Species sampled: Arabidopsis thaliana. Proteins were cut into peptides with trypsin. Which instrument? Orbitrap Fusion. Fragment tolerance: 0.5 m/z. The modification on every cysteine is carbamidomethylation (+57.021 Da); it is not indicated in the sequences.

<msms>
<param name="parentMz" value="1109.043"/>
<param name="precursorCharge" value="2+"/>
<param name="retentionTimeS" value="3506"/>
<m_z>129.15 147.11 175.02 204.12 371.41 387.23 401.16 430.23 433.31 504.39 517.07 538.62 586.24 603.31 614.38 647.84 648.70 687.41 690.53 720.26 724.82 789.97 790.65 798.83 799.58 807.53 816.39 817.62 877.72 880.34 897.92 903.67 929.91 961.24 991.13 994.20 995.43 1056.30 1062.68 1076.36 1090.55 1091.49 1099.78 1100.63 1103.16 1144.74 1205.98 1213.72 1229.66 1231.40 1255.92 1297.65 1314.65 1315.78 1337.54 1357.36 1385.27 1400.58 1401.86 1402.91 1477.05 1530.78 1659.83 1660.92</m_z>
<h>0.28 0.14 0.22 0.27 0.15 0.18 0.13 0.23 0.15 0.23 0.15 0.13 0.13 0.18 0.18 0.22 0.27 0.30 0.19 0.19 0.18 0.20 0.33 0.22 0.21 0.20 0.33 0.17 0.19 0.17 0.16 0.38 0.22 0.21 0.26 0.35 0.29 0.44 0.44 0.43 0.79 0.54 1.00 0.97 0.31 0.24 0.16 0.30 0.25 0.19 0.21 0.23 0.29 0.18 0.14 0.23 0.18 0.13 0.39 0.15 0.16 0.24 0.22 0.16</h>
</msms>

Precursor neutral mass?
Result 2216.071 Da; calc: (m/z − 1.00728) × 2.

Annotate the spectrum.
y1 +K: 147.11
y4 +VEE: 504.39
y5 +V: 603.31
y6 +S: 690.53
y12: 1314.65
y13 +S: 1401.86
y14 +E: 1530.78
y15 +E: 1659.83
y18(2+) +QAK: 994.20
b4: 430.23
b6 +KE: 687.41
b7 +E: 816.39
b8 +S: 903.67
y1-18: 129.15
y3-18: 387.23
y12-17: 1297.65
y12 iso1: 1315.78
y13 iso1: 1402.91
y15 iso1: 1660.92

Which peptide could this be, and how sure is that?
TEQAKEESPVEEAVSVVEEK
Confidence: 99%
Other contenders: none found

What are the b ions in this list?
b4, b6, b7 and b8.

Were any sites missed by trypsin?
Missed cleavages: 1; C-terminal to K5.